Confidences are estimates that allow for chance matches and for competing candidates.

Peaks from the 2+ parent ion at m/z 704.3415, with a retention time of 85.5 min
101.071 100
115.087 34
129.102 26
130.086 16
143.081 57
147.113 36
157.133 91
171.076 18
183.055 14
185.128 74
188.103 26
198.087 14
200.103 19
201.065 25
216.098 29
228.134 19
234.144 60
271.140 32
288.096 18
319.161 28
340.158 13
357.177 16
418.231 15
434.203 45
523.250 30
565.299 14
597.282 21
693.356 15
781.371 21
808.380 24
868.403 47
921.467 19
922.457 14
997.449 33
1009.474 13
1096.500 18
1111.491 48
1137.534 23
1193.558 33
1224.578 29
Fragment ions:
- 101.071: imm Q
- 115.087: a2
- 129.102: y1-H2O
- 130.086: y1-NH3
- 143.081: b2
- 147.113: y1
- 234.144: y2
- 271.140: b3
- 340.158: b4-H2O
- 357.177: int. DAVA
- 434.203: y3-H2O
- 523.250: y4
- 693.356: y6
- 808.380: y7
- 868.403: b9-NH3
- 921.467: y8
- 1137.534: y10
Possible peptides:
1. AAQSEIDAVAW[Dioxidation]SK (prob. 0.90)
Mods: dioxidation on W11
Molecular formula: C60H94N16O23
Monoisotopic mass: 1406.6678 Da
Share of listed intensity explained: 48%
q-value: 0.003
Measured neutral mass: 1406.668 Da

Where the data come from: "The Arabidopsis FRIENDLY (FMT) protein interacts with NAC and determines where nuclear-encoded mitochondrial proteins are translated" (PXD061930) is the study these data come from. This sample is of Arabidopsis thaliana origin. Recorded for this sample: material: seedlings; time: 8 days growth, 6 h biotin labelling; medium: liquid medium; extract: streptavidin-purified biotinylated proteins, on-bead trypsin digest. Proteolytic enzyme: trypsin. MS instrument: Q Exactive Plus.